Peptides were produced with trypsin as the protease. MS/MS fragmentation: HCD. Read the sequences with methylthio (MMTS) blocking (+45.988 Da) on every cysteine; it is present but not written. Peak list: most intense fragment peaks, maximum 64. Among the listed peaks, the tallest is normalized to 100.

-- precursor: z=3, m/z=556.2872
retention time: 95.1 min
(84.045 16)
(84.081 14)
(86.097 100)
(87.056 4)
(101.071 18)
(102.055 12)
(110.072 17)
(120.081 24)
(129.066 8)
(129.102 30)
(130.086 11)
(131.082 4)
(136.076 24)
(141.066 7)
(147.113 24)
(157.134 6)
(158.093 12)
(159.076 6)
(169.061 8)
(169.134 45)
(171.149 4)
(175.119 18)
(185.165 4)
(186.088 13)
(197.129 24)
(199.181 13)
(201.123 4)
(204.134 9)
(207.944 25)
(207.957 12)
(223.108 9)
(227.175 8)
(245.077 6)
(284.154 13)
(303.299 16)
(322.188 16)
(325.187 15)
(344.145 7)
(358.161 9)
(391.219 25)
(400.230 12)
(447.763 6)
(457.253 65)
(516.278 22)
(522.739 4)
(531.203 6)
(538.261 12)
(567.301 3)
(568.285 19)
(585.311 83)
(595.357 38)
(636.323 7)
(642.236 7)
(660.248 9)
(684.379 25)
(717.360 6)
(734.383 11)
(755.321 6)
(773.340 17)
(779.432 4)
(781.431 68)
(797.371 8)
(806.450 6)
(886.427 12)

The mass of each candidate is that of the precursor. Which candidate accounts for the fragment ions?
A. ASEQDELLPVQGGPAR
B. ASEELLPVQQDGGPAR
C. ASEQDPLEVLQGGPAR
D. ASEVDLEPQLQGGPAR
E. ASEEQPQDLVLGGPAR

Best fit: A
Matched ions (b and y): 11 for A, 4 for B, 6 for C, 5 for D and 4 for E.

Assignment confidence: 99%
Assigned peaks:
- 175.119: y1
- 400.230: y4
- 457.253: y5
- 585.311: y6
- 684.379: y7
- 781.431: y8
- 391.219: y8²⁺
- 447.763: y9²⁺
- 159.076: b2
- 531.203: b5
- 660.248: b6
- 158.093: y1-NH3
- 568.285: y6-NH3
- 141.066: b2-H2O
- 642.236: b6-H2O
- 755.321: b7-H2O
- 131.082: a2
- 169.134: PV-CO internal
- 186.088: QG internal
- 197.129: PV internal
- 199.181: LL-CO internal
- 227.175: LL internal
- 245.077: DE internal
- 325.187: PVQ internal
- 358.161: DEL internal
- 84.045: immonium E-H2O
- 86.097: immonium L/I
- 101.071: immonium Q
- 102.055: immonium E